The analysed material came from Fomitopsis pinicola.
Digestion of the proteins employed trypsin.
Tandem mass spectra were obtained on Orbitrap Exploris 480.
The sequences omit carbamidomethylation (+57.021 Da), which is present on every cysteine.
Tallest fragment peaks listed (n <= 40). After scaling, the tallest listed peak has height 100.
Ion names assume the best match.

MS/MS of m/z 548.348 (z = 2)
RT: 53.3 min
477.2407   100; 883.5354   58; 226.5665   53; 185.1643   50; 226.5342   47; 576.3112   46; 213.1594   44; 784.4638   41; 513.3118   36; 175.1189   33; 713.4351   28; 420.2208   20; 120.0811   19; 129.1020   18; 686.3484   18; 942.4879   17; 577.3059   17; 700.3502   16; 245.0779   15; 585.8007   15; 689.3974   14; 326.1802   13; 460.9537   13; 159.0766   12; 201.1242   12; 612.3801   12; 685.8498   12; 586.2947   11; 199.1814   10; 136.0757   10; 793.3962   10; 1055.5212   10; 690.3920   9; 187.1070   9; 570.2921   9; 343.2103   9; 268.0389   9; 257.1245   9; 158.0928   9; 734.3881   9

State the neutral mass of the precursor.
1094.681 Da, where the mass equals 2 times (m/z − 1.00728).

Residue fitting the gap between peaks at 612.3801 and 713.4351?
Between the peaks lies a gap of 101.0550, matching threonine (T), for which the residue mass is 101.0477.

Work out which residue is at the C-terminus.
R, arginine.

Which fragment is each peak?
175.1189 y1 +R; 343.2103 y3 +PA; 513.3118 y5 +GL; 612.3801 y6 +V; 713.4351 y7 +T; 784.4638 y8 +A; 883.5354 y9 +V; 213.1594 b2 +IV; 158.0928 y1-NH3; 326.1802 y3-NH3; 185.1643 a2

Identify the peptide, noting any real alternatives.
1. IVVATVGLPAR (99%)

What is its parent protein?
fructose-2,6-bisphosphate 2-phosphatase (DAEQUDRAFT_729825, A0A165NE67, Daedalea quercina), residues 96 to 106; number of other genes with the same peptide: 1.

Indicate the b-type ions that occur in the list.
b2.

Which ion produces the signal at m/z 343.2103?
The ion at m/z 343.2103 is y3, corresponding to the last 3 residues (PAR), charge 1+.

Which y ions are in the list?
y1, y3, y5, y6, y7, y8 and y9.